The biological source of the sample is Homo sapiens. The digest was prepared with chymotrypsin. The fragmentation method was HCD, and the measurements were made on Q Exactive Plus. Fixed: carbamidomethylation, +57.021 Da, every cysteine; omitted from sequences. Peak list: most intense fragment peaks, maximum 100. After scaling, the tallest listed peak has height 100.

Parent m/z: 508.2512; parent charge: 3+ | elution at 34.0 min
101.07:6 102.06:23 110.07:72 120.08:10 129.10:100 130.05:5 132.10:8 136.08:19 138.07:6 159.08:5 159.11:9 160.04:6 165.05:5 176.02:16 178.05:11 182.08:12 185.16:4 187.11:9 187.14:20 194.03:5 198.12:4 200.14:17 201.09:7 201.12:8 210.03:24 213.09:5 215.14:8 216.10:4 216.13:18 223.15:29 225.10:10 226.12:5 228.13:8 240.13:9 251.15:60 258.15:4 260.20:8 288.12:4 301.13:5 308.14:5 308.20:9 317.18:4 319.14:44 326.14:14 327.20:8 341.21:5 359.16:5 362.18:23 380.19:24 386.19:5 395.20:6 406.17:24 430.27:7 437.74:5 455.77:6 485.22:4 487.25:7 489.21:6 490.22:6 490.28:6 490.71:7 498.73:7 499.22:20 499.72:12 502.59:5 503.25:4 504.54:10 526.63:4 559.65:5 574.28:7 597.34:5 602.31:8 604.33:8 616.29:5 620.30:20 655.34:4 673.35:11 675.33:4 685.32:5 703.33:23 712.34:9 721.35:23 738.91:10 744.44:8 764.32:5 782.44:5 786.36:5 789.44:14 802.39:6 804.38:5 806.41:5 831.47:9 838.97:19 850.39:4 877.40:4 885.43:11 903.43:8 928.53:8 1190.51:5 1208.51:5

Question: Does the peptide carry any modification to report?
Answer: Negative.

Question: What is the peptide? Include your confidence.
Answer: VSKTGEAETITSHY
Confidence: firm

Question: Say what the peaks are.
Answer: 182.08 [y1+ +Y], 319.14 [y2+ +H], 406.17 [y3+ +S], 620.30 [y5+ +IT], 721.35 [y6+ +T], 850.39 [y7+ +E], 712.34 [y13++], 187.11 [b2+ +VS], 602.31 [b6+], 673.35 [b7+ +A], 802.39 [b8+ +E], 903.43 [b9+ +T], 301.13 [y2-H2O+], 489.21 [y4-H2O+], 228.13 [b5-H2O++], 655.34 [b7-H2O+], 885.43 [b9-H2O+], 159.11 [a2+], 288.12 [int TGE], 308.14 [int TSH-H2O], 317.18 [int SKT], 326.14 [int TSH], 359.16 [int TGEA], 102.06 [E immonium], 110.07 [H immonium], 136.08 [Y immonium]